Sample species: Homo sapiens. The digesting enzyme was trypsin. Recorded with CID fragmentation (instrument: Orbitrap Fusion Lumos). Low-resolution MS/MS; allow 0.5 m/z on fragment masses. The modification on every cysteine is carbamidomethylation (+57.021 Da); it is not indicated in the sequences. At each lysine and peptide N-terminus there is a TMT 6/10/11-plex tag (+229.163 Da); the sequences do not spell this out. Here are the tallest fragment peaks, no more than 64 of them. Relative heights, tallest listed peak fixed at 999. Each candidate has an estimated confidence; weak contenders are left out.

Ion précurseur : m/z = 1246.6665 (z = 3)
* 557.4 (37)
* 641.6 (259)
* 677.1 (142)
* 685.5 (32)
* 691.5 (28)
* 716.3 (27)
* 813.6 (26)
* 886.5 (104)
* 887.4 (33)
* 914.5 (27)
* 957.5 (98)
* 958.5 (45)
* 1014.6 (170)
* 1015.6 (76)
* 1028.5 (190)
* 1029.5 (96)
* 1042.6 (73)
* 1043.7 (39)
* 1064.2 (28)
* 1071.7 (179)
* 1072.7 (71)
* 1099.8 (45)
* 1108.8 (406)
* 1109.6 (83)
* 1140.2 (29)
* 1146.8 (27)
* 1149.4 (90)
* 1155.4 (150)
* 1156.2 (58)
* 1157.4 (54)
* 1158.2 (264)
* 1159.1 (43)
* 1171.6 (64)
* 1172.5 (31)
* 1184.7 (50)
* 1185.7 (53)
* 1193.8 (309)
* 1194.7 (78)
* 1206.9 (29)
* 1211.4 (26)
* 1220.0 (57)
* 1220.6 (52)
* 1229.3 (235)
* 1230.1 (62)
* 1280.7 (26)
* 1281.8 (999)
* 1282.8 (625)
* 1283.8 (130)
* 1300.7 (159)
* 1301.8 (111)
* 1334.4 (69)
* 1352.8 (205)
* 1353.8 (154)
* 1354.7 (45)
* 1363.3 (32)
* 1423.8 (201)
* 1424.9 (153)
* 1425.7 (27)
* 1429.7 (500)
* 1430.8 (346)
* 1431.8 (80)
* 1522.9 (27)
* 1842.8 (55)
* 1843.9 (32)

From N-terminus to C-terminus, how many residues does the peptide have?
Number of residues: 31.

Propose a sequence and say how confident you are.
{"TLLQQTQEEEPSTQSSQAVAAPLGPLLDEAK": "near certain, 99%"}

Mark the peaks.
557.4 -> b3; 641.6 -> y10++; 677.1 -> y11++; 685.5 -> b4; 691.5 -> y4; 813.6 -> b5; 886.5 -> a6; 914.5 -> b6; 1014.6 -> y7; 1015.6 -> y7 isotope; 1042.6 -> b7; 1043.7 -> b7 isotope; 1071.7 -> y8; 1072.7 -> y8 isotope; 1108.8 -> b18++; 1155.4 -> y21++; 1158.2 -> b19++; 1171.6 -> b8; 1172.5 -> b8 isotope; 1184.7 -> y9; 1193.8 -> b20++; 1229.3 -> b21++; 1281.8 -> y10; 1282.8 -> y10 isotope; 1300.7 -> b9; 1301.8 -> b9 isotope; 1334.4 -> b23++; 1352.8 -> y11; 1353.8 -> y11 isotope; 1423.8 -> y12; 1424.9 -> y12 isotope; 1429.7 -> b10; 1430.8 -> b10 isotope; 1522.9 -> y13; 1842.8 -> b14; 1843.9 -> b14 isotope

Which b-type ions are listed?
b3, b4, b5, b6, b7, b8, b9, b10, b14, b18, b19, b20, b21 and b23.

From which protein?
tRNA endonuclease ANKZF1 (ANKZF1, Q9H8Y5), residues 457 to 487.

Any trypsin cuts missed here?
It has none.